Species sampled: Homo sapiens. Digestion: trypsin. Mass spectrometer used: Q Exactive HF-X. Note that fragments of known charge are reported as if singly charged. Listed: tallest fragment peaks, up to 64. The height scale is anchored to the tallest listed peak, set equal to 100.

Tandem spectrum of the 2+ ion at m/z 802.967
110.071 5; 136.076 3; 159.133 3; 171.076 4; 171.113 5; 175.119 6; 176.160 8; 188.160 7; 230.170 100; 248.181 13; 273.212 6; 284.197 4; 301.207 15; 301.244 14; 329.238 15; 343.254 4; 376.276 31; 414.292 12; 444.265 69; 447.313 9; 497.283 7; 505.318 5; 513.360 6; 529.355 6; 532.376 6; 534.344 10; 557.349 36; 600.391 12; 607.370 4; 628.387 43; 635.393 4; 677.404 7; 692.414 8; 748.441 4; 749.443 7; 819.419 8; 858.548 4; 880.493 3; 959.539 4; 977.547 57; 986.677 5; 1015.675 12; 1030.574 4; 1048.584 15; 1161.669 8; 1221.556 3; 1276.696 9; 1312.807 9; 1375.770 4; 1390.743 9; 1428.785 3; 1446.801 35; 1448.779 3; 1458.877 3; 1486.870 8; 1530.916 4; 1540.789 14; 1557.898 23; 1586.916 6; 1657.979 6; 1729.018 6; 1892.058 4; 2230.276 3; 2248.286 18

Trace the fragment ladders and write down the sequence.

Given a precursor m/z of 802.967 and a charge of 2+, the neutral mass equals 1603.919 Da.

y series, C-terminal residue first, counted from water plus a proton (19.018):
y1 376.276: +357.258 = K(+229.16)
y2 447.313: +71.037 = A
y3 534.344: +87.031 = S
y4 635.393: +101.049 = T
y5 692.414: +57.021 = G
y7 880.493: +188.079 = possibly G + M, or S + T
y8 977.547: +97.054 = P
y9 1048.584: +71.037 = A
y10 1161.669: +113.085 = L/I
y11 1276.696: +115.027 = D
The gap from the last y ion to the whole peptide (MH+) is 328.23, which corresponds to V with the terminal +229.16

b ladder, starting at 1.007 for a proton, read from the N-terminus:
b1 329.238: +328.231 = V with the terminal +229.16
b2 444.265: +115.027 = D
b3 557.349: +113.084 = L/I
b4 628.387: +71.038 = A

From these steps alone: [+229.1629]-VDLAP<gap 188.079>GTSAK[+229.1629]. Mass does not tell L from I, so L stands for either.

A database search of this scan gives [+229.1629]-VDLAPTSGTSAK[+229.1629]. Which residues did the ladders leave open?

- TS: calculated 188.080, observed 188.079
Its calculated mass is 1603.919 Da, and the precursor gives 1603.919.

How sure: firm, 99%
Peaks accounted for:
cleaved tag: 230.17
a1: 301.24
b1: 329.24
y1: 376.28
b2: 444.27
y2: 447.31
a3: 529.36
y3: 534.34
b3: 557.35
a4: 600.39
b4: 628.39
y4: 635.39
y5: 692.41
y7: 880.49
y8-H2O: 959.54
y8: 977.55
y9-H2O: 1030.57
y9: 1048.58
y10: 1161.67
y11: 1276.70